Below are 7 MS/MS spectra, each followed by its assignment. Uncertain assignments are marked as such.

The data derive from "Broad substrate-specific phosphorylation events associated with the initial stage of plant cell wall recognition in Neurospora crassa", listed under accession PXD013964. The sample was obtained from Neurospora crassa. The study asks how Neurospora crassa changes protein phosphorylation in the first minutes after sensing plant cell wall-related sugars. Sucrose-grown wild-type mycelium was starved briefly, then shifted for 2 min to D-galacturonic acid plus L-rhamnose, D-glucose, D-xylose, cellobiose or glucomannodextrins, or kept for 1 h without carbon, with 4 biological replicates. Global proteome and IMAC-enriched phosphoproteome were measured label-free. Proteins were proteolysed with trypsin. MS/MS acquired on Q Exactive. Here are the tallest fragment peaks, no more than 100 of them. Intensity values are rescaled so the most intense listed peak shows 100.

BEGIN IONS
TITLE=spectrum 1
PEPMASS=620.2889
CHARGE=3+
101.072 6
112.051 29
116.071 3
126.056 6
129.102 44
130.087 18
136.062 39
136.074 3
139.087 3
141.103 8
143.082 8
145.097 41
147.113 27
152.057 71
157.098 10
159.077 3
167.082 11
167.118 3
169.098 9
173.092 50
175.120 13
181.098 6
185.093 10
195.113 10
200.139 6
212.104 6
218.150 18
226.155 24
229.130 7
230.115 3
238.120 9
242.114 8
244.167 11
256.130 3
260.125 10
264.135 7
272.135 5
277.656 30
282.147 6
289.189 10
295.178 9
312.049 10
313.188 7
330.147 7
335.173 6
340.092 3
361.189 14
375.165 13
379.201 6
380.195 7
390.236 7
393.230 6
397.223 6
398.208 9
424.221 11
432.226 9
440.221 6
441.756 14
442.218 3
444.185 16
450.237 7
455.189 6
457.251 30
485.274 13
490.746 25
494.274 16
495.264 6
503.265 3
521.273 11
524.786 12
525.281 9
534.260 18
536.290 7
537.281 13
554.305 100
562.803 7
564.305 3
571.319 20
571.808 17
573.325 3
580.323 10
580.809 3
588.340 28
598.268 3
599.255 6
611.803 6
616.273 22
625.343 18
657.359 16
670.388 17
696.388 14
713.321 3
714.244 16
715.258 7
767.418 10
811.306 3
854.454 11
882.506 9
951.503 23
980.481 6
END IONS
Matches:
- TAS(+79.97)PYNPPPSAAAPPANR [highly likely, 90%]
Precursor error: +2.0 ppm
Matched intensity: 41%
Cleavages seen: 12 of 17
Source protein: Protein transport protein sec31 (sec31, Q873A1)
Order not fixed by the main ion series: T1-A2, P4-N6, P15-N17
Annotation: 554.305 is y5 | 173.092 is b2 | 145.097 is a2 | 277.656 is y5²⁺ | 457.251 is y4 | 951.503 is y10 | 616.273 is b6-H3PO4 | 625.343 is y6 | 714.244 is b6 | 696.388 is y7 | 175.120 is y1 | 375.165 is internal-PYN | 537.281 is y5-NH3 | 524.786 is y11²⁺ | 521.273 is internal-PPPSAA | 854.454 is y9 | 424.221 is internal-PPSAA | 767.418 is y8 | 238.120 is internal-PSA-H2O | 242.114 is b3-H3PO4 | 264.135 is internal-PPS-H2O | 380.195 is internal-PPAN | 450.237 is internal-PPPSA | 229.130 is y4²⁺ | 379.201 is internal-PPPS | 440.221 is y4-NH3 | 282.147 is internal-PPS | 212.104 is internal-SAA-H2O | 272.135 is y2-NH3 | 340.092 is b3 | 713.321 is b7-H3PO4 | 564.305 is y12-H2O²⁺ | 811.306 is b7 | 136.074 is imm Y | 256.130 is internal-PSA | 230.115 is internal-SAA

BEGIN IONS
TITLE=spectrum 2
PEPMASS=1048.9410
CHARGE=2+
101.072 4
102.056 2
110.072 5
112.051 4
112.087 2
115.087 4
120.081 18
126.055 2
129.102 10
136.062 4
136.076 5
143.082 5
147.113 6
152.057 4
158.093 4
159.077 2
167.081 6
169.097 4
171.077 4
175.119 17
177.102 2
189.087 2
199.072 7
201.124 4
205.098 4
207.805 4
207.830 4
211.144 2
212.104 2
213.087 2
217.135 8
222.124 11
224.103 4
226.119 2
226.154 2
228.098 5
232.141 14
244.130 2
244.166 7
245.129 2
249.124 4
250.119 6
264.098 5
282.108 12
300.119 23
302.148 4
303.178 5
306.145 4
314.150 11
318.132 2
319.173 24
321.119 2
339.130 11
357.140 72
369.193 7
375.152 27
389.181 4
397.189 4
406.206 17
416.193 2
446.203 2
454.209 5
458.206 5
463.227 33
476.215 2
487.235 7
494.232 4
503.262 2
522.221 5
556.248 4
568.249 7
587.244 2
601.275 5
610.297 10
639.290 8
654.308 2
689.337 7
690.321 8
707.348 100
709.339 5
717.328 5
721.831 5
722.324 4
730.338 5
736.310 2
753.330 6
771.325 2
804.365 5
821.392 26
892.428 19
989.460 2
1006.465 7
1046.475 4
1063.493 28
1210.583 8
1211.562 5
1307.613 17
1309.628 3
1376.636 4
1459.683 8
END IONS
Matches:
- (+42.01)-SSTGFTS(+79.97)PFGNANPFGSSGR [highly likely, 95%]
Precursor error: +1.8 ppm
Matched intensity: 67%
Cleavages seen: 15 of 19
Source protein: cAMP-dependent protein kinase regulatory subunit (mcb, Q01386)
Order not fixed by the main ion series: S1-T3, T6-S7, P8-F9
Annotation: 707.348 is y7 | 357.140 is b4-H2O | 463.227 is y5 | 1063.493 is y11 | 375.152 is b4 | 821.392 is y8 | 319.173 is y3 | 300.119 is b3-H2O | 892.428 is y9 | 120.081 is imm F | 406.206 is y4 | 1307.613 is y13 | 175.119 is y1 | 232.141 is y2 | 610.297 is y6 | 690.321 is y7-NH3 | 217.135 is internal-PF-CO | 1006.465 is y10 | 689.337 is y7-H2O | 487.235 is internal-PFGNA | 199.072 is b2-H2O | 601.275 is internal-PFGNAN | 804.365 is y8-NH3 | 522.221 is b5 | 1046.475 is y11-NH3 | 158.093 is y1-NH3 | 205.098 is internal-GF | 302.148 is y3-NH3 | 1376.636 is y14-H3PO4 | 249.124 is internal-FT | 389.181 is y4-NH3 | 306.145 is internal-TGF | 177.102 is internal-GF-CO | 654.308 is y13²⁺ | 212.104 is internal-NP | 476.215 is internal-PFGSS | 318.132 is b3 | 416.193 is internal-PFGN | 112.087 is imm R-NH3 | 159.077 is internal-TG | 245.129 is internal-PF | 102.056 is a1 | 446.203 is y5-NH3 | 189.087 is a2

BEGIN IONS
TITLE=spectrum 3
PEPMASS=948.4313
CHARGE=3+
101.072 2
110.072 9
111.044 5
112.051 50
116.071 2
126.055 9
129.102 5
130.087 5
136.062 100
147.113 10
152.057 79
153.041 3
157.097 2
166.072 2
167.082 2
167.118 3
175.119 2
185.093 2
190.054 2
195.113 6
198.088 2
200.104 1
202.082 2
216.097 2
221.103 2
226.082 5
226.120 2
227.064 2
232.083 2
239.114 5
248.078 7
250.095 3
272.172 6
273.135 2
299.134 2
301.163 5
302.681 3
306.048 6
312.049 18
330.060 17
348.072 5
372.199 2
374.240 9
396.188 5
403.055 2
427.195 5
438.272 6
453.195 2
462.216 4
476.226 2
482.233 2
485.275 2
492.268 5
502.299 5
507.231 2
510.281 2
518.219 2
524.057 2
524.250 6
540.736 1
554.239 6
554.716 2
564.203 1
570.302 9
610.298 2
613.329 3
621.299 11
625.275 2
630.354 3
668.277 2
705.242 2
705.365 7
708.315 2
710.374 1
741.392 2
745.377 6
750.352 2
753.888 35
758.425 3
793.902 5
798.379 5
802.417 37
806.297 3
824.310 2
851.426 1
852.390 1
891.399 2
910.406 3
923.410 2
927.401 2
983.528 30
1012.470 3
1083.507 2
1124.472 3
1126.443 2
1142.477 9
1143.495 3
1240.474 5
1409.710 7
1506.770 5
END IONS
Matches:
- T(+79.97)MTHTATSNTNPPPSNQPQQQQGGIK [about even, 45%]
- TMT(+79.97)HTATSNTNPPPSNQPQQQQGGIK [less likely, 35%]
- TMTHT(+79.97)ATSNTNPPPSNQPQQQQGGIK [less likely, 20%]
Source protein: non-specific serine/threonine protein kinase (ck-1b, V5IKR9)
Annotation (best match): 802.417 is y15²⁺ | 753.888 is y14²⁺ | 983.528 is y9 | 621.299 is internal-PPPSNQ | 147.113 is y1 | 374.240 is y4 | 1142.477 is b11-H3PO4 | 110.072 is imm H | 705.365 is y13²⁺ | 1409.710 is y13 | 554.239 is b5-H3PO4 | 745.377 is y14-NH3²⁺ | 524.250 is internal-PPSNQ | 396.188 is internal-PPSN | 1240.474 is b11 | 129.102 is y1-H2O | 492.268 is y9²⁺ | 793.902 is y15-NH3²⁺ | 1506.770 is y14 | 130.087 is y1-NH3 | 502.299 is y5 | 427.195 is internal-NTNP | 806.297 is b7-H2O | 613.329 is y11²⁺ | 630.354 is y6 | 758.425 is y7 | 482.233 is internal-QPQQ | 554.716 is b10-H2O²⁺ | 705.242 is b6-H2O | 1126.443 is b10 | 625.275 is b6-H3PO4 | 453.195 is b4-H3PO4 | 741.392 is y7-NH3 | 101.072 is imm Q | 824.310 is b7 | 485.275 is y5-NH3 | 610.298 is internal-PQQQQ | 927.401 is b9-H3PO4 | 299.134 is internal-PSN

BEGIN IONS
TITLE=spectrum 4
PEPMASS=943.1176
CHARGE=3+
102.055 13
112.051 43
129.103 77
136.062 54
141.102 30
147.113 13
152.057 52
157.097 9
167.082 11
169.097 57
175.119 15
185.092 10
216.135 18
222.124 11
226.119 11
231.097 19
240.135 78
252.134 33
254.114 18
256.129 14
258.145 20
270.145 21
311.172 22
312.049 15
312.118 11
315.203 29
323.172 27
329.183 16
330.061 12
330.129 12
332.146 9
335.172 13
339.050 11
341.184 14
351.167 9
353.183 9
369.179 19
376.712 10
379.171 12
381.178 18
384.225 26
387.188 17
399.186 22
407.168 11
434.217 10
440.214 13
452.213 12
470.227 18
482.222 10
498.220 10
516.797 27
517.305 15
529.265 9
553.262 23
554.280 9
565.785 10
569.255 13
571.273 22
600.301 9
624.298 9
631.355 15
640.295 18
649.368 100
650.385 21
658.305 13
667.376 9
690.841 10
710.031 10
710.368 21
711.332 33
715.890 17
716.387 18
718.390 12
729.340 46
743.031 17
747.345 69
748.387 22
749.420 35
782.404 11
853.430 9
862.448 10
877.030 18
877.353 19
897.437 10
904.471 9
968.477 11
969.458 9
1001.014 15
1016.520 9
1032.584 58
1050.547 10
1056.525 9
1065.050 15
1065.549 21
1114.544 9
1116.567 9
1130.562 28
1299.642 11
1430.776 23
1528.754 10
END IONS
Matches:
- EKEEAAAPAATETPATEPASKPPAS(+79.97)PAK [highly likely, 90%]
Precursor error: -0.5 ppm
Matched intensity: 52%
Cleavages seen: 11 of 27
Source protein: Bromodomain protein-3 (bdp-3, V5IPQ4)
Order not fixed by the main ion series: E1-K2, E4-A6, P8-A9, T11-T13, P14-E17, P18-K21, P22-S25, P26-A27
Annotation: 649.368 is y7-H3PO4 | 240.135 is b2-H2O | 129.103 is y1-H2O | 747.345 is y7 | 1032.584 is y11-H3PO4 | 729.340 is b7 | 711.332 is b7-H2O | 252.134 is internal-TPA-H2O | 315.203 is y3 | 1130.562 is y11 | 516.797 is y11-H3PO4²⁺ | 384.225 is y4-H3PO4 | 1430.776 is y15-H3PO4 | 311.172 is internal-AAAP | 399.186 is internal-ETPA | 571.273 is internal-PAATET | 270.145 is internal-TPA | 258.145 is b2 | 369.179 is b3-H2O | 640.295 is b6-H2O | 716.387 is y15-H3PO4²⁺ iso1 | 470.227 is internal-PAATE | 715.890 is y15-H3PO4²⁺ | 387.188 is b3 | 1001.014 is y21-H3PO4²⁺ | 256.129 is internal-PAS | 341.184 is internal-PAAT | 102.055 is a1 | 658.305 is b6 | 440.214 is b9-H2O²⁺ | 147.113 is y1 | 569.255 is b5-H2O | 330.129 is internal-EEA | 968.477 is b10 | 312.118 is internal-EEA-H2O | 185.092 is b3-H2O²⁺ | 565.785 is y11²⁺ | 498.220 is b4-H2O | 897.437 is b9 | 1528.754 is y15 | 332.146 is internal-TET

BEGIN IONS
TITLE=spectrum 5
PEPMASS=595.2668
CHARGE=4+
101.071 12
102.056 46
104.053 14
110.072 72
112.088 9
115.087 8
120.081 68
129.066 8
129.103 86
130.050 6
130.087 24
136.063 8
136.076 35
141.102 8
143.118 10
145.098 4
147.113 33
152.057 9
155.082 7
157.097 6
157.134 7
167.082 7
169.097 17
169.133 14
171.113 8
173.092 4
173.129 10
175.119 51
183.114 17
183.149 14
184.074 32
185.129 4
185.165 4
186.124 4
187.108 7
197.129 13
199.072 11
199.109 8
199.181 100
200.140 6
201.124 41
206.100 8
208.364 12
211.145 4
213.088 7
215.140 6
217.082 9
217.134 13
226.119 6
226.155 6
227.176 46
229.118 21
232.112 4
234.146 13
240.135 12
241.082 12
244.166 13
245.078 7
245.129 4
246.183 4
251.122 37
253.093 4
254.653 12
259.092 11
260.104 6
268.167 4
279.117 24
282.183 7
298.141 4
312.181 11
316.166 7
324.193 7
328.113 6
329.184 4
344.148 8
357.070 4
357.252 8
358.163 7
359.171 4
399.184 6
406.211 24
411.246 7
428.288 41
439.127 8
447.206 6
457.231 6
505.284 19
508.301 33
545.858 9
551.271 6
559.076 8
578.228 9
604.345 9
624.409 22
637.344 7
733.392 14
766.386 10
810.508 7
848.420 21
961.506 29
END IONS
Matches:
- KKVEEES(+79.97)EEVSEEEEPVHR [about even, 45%]
- KKVEEESEEVS(+79.97)EEEEPVHR [about even, 45%]
Source protein: Mitochondrial ribosomal protein subunit S4 (NCU10311, A7UXE7)
Annotation (best match): 129.103 is b2²⁺ | 110.072 is imm H | 175.119 is y1 | 102.056 is imm E | 508.301 is y4 | 254.653 is y4²⁺ | 312.181 is y2 | 766.386 is y6 | 112.088 is imm R-NH3 | 637.344 is y5 | 411.246 is y3 | 447.206 is y11³⁺

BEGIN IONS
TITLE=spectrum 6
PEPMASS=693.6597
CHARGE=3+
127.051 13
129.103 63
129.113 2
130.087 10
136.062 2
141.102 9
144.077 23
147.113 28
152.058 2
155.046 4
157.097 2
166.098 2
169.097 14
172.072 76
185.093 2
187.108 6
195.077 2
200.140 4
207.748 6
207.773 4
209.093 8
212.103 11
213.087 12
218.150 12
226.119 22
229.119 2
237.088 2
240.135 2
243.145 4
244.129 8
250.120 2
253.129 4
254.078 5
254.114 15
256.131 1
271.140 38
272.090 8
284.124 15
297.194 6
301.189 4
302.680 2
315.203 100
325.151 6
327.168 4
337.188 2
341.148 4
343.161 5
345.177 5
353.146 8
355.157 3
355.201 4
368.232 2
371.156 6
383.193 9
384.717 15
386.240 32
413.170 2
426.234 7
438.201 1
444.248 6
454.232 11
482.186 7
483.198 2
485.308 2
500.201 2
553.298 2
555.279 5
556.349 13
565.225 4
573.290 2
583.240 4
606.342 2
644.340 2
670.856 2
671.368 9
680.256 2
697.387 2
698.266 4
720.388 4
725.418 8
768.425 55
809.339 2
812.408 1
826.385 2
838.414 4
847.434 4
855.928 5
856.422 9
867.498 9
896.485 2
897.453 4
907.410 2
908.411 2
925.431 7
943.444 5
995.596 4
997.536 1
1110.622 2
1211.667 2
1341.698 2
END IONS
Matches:
- NGVSS(+79.97)DVETDKVPDAVAPAK [highly likely, 90%]
- NGVS(+79.97)SDVETDKVPDAVAPAK [less likely, 10%]
Precursor error: +0.2 ppm
Matched intensity: 75%
Cleavages seen: 16 of 19
Source protein: Dolichyl-phosphate-mannose--protein mannosyltransferase (NCU09332, Q7SD53)
Order not fixed by the main ion series: N1-G2, S4-D6
Annotation (best match): 315.203 is y3 | 172.072 is b2 | 129.103 is y1-H2O | 768.425 is y8 | 271.140 is b3 | 386.240 is y4 | 147.113 is y1 | 144.077 is a2 | 284.124 is internal-PDA | 384.717 is y8²⁺ | 254.114 is b3-NH3 | 169.097 is internal-AP | 556.349 is y6 | 218.150 is y2 | 213.087 is internal-PD | 454.232 is internal-PDAVA | 130.087 is y1-NH3 | 383.193 is internal-VPDA | 141.102 is internal-AP-CO | 867.498 is y9 | 856.422 is y17-H3PO4²⁺ iso1 | 671.368 is y7 | 244.129 is internal-DK | 187.108 is internal-VS | 444.248 is internal-TDKV | 297.194 is y3-H2O | 855.928 is y17-H3PO4²⁺ | 345.177 is internal-TDK | 243.145 is a3 | 327.168 is internal-TDK-H2O | 341.148 is b4-NH3 | 995.596 is y10 | 155.046 is b2-NH3 | 720.388 is y14²⁺ | 253.129 is b3-H2O | 200.140 is y2-H2O | 1211.667 is y12 | 485.308 is y5 | 670.856 is y13²⁺ | 1110.622 is y11 | 368.232 is y4-H2O | 185.093 is internal-PD-CO | 606.342 is y12²⁺ | 240.135 is internal-APA | 229.119 is internal-VE | 157.097 is internal-GV | 812.408 is y16-H3PO4²⁺

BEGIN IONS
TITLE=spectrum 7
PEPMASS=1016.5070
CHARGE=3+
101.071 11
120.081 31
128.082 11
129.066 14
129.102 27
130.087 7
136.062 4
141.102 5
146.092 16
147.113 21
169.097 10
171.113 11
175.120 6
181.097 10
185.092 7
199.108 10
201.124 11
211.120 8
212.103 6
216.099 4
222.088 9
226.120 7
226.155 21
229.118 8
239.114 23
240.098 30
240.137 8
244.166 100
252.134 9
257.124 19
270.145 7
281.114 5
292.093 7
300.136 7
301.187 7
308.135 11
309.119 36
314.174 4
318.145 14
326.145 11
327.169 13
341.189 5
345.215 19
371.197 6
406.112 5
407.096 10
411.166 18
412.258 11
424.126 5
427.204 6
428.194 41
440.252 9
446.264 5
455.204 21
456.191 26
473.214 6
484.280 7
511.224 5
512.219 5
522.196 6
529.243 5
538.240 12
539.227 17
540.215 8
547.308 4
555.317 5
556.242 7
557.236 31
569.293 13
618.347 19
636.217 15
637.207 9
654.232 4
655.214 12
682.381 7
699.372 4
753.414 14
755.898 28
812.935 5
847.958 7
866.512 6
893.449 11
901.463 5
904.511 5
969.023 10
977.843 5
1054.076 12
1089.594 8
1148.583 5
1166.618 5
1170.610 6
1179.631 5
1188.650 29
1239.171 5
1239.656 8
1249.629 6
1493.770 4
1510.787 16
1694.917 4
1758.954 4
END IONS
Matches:
- QQS(+79.97)FTPTAGIELAIPSRPATPADATTTPK [almost certain, 98%]
Precursor error: -0.7 ppm
Matched intensity: 55%
Cleavages seen: 18 of 28
Source protein: Uncharacterized protein (NCU05945, Q7S2D3)
Order not fixed by the main ion series: P6-T7, G9-I10, A13-I14, P15-R17, P18-T20, P21-D23
Annotation: 244.166 is y2 | 120.081 is imm F | 240.098 is b2-NH3 | 1188.650 is y24²⁺ | 755.898 is y15²⁺ | 129.102 is y1-H2O | 239.114 is b2-H2O | 226.155 is y2-H2O | 147.113 is y1 | 618.347 is y6 | 345.215 is y3 | 257.124 is b2 | 1510.787 is y15 | 129.066 is internal-AG | 569.293 is internal-PTAGIE | 327.169 is internal-PTAG | 655.214 is b5-NH3 | 1054.076 is y21²⁺ | 326.145 is b3-H3PO4 | 101.071 is a1 | 171.113 is internal-GI | 407.096 is b3-NH3 | 181.097 is internal-TP-H2O | 199.108 is internal-TP | 169.097 is internal-PA | 969.023 is y19²⁺ | 252.134 is internal-PTA-H2O | 440.252 is internal-PTAGI | 1089.594 is y22²⁺ | 130.087 is y1-NH3 | 847.958 is y17²⁺ | 270.145 is internal-PTA | 185.092 is internal-PS | 1170.610 is y12 | 473.214 is b4-H3PO4 | 141.102 is internal-PA-CO | 406.112 is b3-H2O | 424.126 is b3 | 904.511 is y18²⁺ | 901.463 is y9 | 446.264 is y4 | 1179.631 is y24-H2O²⁺ | 1239.171 is y25²⁺ | 547.308 is y5 | 1493.770 is y15-NH3 | 314.174 is internal-ELA | 654.232 is b5-H2O | 1694.917 is y17